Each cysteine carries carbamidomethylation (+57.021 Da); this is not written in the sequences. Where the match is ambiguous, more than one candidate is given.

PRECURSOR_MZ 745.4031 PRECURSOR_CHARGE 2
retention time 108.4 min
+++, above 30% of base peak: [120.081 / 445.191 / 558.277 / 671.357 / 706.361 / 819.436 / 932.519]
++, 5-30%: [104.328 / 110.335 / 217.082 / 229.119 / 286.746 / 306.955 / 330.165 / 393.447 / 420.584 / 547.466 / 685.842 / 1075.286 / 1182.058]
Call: LDTDILLGATCGLK, 90%
Modifications: only the fixed ones; Precursor mass error: +3.9 ppm; Cleavages seen: 6 of 13; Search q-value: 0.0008; Precursor neutral mass: 1488.792 Da; Residues whose order the peaks leave open: L1-D2, G8-K14
What each peak is:
y7	706.361
y9	932.519
y8	819.436
b5	558.277
b4	445.191
b6	671.357
b2	229.119
b3	330.165
int(DT)	217.082

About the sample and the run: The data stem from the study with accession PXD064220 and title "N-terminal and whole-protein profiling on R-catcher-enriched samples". Material from Homo sapiens was analysed. Conditions of this sample: material: cell line lysate, R-catcher-enriched proteins; treatment: R-catcher pull-down (N-terminal arginylation binder); extract: whole-protein tryptic digest, high-pH RPLC fractionated; fraction: high-pH fraction 01. The peptides result from digestion with trypsin. The instrument was Q Exactive, and the fragmentation method was HCD.